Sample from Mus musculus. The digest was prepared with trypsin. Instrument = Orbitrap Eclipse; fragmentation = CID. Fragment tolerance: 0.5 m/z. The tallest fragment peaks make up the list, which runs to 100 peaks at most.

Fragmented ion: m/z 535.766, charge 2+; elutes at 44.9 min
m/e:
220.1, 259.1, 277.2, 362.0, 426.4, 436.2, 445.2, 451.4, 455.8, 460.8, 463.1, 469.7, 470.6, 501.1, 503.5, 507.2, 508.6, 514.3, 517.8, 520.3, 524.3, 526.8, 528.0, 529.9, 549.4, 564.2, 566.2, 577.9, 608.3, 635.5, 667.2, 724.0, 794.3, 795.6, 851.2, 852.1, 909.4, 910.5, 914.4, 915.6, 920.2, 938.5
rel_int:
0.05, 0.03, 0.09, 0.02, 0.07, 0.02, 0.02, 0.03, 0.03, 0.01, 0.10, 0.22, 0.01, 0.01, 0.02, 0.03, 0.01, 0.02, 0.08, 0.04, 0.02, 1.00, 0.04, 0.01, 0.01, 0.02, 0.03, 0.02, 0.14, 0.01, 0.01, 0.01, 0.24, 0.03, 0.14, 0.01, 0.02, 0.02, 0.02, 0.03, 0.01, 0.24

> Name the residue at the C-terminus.
Asparagine, N.

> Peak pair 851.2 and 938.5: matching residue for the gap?
The spacing comes out at 87.3. That corresponds to serine (S), residue mass 87.0.

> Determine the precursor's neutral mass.
Mass (neutral) 1069.517 Da, computed as (m/z − 1.00728) × 2.

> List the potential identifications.
(tmtpro)-MATWGSN, probability 0.99

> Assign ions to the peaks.
parent-H2O^2 (526.8); b4 (794.3); b6 (938.5); b5 (851.2); b3 (608.3); y4 (463.1); y3 (277.2); y2 (220.1); y3-H2O (259.1); b2 (507.2); y5 (564.2); b5 13C (852.1)

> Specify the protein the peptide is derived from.
Glutathione S-transferase Mu 7 (Gstm7, Q80W21), residues 212 to 218.

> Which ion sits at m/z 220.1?
m/z 220.1 = y2; the last 2 residues (SN), charge 1+.